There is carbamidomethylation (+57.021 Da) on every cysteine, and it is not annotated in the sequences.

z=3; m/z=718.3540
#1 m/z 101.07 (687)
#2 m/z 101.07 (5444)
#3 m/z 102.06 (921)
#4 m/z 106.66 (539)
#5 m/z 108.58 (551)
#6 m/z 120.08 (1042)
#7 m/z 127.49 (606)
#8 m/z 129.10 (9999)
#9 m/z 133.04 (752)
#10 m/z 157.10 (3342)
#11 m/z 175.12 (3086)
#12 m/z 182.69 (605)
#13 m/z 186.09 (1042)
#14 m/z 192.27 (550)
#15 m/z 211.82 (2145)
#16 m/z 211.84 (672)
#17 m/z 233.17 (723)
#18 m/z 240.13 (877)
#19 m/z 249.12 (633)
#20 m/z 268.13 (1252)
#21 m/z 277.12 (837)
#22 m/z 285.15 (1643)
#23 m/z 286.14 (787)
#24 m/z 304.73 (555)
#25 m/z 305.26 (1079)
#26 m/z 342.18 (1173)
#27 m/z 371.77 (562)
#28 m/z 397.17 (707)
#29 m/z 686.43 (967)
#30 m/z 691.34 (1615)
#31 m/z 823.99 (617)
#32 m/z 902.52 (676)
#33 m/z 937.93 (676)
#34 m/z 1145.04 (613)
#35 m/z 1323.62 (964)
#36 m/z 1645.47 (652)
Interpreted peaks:
101.07: Q immonium
102.06: E immonium
120.08: F immonium
129.10: a(2)
133.04: C(cam) immonium
157.10: b(2)
175.12: y(1)
186.09: int(QG)
249.12: int(EF-CO)
268.13: b(3)-NH3
277.12: int(EF)
285.15: b(3)
286.14: int(GVE)
342.18: b(4)
686.43: y(6)
902.52: y(8)
1323.62: y(11)
Sequences that fit:
  GVQGVEFICM[Oxidation]NTDAQALKR 90%
Mods: oxidation on M10; Molecular formula: C90H149N27O30S2; Explained intensity: 70%; Bonds covered: 7 of 18; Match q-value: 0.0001; Protein: Cell division protein FtsZ (ftsZ, Q0K6M9); Taxon: Cupriavidus necator; Measured neutral mass: 2152.040 Da

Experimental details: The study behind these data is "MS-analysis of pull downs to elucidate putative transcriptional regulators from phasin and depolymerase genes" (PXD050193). Biological source: Cupriavidus necator H16. Sample details: strain: Re2058/pCB113 (derived from H16); material: promoter pull-down eluate from crude protein extract; medium: mineral salts medium with canola oil and urea; treatment: promoter DNA pull-down. Cleaved with trypsin. Acquisition instrument: Q Exactive HF. Multiply charged fragments may be listed at their singly charged m/z, since the data were charge-deconvoluted.